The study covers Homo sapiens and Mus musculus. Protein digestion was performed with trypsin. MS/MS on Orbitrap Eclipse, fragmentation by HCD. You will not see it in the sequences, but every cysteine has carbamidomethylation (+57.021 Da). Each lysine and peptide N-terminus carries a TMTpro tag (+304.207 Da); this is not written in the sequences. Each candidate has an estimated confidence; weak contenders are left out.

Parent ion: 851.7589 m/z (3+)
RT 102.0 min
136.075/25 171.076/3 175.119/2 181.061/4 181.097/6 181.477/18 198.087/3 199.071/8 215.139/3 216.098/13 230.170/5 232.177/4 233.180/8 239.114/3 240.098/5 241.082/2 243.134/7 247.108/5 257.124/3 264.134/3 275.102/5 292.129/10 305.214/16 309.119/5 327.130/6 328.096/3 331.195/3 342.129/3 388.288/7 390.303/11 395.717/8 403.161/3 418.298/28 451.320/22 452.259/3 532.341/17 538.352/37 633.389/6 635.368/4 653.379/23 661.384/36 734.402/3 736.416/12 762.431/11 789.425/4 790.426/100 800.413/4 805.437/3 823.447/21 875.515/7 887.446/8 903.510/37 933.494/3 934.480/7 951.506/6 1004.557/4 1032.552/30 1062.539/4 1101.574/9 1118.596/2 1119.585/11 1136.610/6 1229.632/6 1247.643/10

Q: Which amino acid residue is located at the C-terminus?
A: Lysine, symbol K.

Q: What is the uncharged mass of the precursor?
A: A neutral mass of 2552.255 Da follows from (m/z − 1.00728) × 3.

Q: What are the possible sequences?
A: INEELESQYQQSM(+15.99)DSK - 99%

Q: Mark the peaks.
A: 790.426 is b4, 538.352 is y2, 903.510 is b5, 661.384 is b3, 1032.552 is b6, 418.298 is b1, 136.075 is immonium Y, 653.379 is y3, 451.320 is y1, 823.447 is y5-CH4SO, 532.341 is b2, 305.214 is whole tag, 216.098 is internal-SQ, 736.416 is y4-CH4SO, 1119.585 is b7, 390.303 is a1, 762.431 is a4, 292.129 is internal-QY, 1247.643 is b8, 1101.574 is b7-H2O, 887.446 is y5, 243.134 is internal-EL, 875.515 is a5, 951.506 is y6-CH4SO, 633.389 is a3, 1229.632 is b8-H2O, 800.413 is y4, 635.368 is y3-H2O, 1004.557 is a6, 198.087 is internal-SQ-H2O, 264.134 is internal-QY-CO, 257.124 is internal-QQ, 215.139 is internal-EL-CO